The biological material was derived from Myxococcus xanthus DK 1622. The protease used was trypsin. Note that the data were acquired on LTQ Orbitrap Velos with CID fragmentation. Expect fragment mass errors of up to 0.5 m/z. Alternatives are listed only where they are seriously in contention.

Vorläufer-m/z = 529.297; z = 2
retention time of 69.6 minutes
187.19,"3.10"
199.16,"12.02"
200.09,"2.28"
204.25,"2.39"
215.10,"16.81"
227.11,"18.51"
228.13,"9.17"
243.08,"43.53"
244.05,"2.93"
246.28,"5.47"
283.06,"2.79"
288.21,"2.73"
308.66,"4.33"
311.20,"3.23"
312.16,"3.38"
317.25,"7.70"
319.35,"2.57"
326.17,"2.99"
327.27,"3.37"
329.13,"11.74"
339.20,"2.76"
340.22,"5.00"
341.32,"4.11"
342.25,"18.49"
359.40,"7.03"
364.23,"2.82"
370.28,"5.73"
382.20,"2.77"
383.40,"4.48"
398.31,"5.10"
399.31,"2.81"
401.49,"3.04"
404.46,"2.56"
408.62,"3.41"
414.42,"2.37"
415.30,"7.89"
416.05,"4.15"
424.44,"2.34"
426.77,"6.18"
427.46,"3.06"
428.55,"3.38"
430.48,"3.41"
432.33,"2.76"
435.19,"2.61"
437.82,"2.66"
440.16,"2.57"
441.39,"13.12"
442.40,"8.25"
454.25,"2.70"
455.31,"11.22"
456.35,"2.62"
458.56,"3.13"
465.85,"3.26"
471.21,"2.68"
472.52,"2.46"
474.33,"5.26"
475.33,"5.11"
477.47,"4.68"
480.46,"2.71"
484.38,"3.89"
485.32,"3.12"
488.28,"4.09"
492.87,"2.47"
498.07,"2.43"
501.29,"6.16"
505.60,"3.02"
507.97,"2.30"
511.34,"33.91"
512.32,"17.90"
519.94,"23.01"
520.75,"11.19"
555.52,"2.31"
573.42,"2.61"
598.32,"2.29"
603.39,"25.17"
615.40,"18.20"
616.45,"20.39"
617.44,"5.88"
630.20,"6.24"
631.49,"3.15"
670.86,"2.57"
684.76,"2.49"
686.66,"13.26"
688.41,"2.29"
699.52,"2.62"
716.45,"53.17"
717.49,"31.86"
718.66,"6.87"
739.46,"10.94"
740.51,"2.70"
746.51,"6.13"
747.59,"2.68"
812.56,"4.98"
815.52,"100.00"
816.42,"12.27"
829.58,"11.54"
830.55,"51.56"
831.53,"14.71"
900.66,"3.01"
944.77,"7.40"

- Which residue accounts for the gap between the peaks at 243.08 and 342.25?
  The peaks are 99.17 apart, matching valine (V) with residue mass 99.07.

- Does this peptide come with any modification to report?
  Modifications to report: none.

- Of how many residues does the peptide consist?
  Peptide length = 9 residues.

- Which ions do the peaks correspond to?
  246.28 → y2 +AR
488.28 → y4 +EL
603.39 → y5 +D
716.45 → y6 +I
815.52 → y7 +V
243.08 → b2 +IE
342.25 → b3 +V
455.31 → b4 +I
812.56 → b7 +DEL
215.10 → a2
456.35 → b4 iso1
717.49 → y6 iso1
816.42 → y7 iso1

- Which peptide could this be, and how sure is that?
  IEVIDELAR (99%)

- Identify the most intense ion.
  The peak at m/z 815.52 belongs to y7, i.e. the last 7 residues (VIDELAR), charge 1+.